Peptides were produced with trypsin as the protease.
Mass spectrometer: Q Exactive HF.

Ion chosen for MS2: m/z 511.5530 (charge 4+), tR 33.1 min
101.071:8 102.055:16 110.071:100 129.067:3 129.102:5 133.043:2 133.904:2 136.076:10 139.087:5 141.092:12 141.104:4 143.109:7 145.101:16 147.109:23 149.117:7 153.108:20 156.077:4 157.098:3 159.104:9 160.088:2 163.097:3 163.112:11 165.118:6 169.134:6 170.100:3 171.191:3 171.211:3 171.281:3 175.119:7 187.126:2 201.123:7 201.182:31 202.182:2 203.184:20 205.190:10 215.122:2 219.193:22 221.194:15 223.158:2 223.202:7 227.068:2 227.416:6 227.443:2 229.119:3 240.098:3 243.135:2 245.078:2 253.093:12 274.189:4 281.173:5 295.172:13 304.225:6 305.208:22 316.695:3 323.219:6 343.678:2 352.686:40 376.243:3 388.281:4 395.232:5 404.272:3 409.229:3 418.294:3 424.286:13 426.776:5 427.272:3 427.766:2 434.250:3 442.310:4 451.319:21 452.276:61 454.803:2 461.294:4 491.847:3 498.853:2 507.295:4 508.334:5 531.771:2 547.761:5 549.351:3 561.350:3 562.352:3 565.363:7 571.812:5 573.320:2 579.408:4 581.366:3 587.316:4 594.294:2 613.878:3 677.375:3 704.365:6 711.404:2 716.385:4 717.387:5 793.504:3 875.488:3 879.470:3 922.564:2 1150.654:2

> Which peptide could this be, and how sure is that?
  [+304.2054]-FHDIEDVK[+304.2054]K[+304.2054] 99%

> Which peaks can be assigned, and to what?
102.055 imm(E), 110.071 imm(H), 295.172 b2^2+, 343.678 b3-H2O^2+, 352.686 b3^2+, 409.229 b4^2+, 424.286 a1, 442.310 y2^2+, 451.319 y1, 452.276 b1, 491.847 y3^2+, 507.295 prec-NH3^4+, 549.351 y4^2+, 561.350 a2, 613.878 y5^2+, 704.365 b3